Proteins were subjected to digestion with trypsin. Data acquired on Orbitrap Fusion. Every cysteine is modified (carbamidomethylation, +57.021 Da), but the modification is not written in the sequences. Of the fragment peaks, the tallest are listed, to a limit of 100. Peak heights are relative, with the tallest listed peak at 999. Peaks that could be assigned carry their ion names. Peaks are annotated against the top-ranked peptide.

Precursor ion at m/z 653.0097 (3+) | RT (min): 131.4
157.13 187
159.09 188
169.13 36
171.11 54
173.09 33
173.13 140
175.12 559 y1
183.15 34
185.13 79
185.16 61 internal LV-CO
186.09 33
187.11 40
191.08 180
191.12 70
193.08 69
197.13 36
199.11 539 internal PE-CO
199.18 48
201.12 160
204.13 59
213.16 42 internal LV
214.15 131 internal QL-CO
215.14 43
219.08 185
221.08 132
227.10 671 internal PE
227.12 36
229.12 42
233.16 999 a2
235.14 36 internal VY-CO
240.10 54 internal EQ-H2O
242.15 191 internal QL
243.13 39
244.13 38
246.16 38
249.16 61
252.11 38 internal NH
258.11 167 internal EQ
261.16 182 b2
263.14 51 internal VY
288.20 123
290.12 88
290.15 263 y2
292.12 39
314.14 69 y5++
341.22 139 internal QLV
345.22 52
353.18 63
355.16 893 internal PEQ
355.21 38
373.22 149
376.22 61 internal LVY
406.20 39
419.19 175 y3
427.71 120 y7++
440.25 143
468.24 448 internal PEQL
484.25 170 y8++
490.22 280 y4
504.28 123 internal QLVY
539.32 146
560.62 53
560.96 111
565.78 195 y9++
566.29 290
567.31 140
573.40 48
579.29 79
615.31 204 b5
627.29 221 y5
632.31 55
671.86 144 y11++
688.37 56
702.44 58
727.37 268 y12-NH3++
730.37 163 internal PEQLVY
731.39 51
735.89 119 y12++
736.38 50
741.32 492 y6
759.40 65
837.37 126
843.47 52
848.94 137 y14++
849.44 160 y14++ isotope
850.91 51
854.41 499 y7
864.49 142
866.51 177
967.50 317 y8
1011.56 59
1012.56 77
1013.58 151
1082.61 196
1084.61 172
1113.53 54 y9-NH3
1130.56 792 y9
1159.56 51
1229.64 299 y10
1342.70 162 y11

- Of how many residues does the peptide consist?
  Peptide length = 16 residues.

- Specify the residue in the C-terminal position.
  Arginine, R.

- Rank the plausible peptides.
  LFPEQLVYILNHAEDR, probability 99%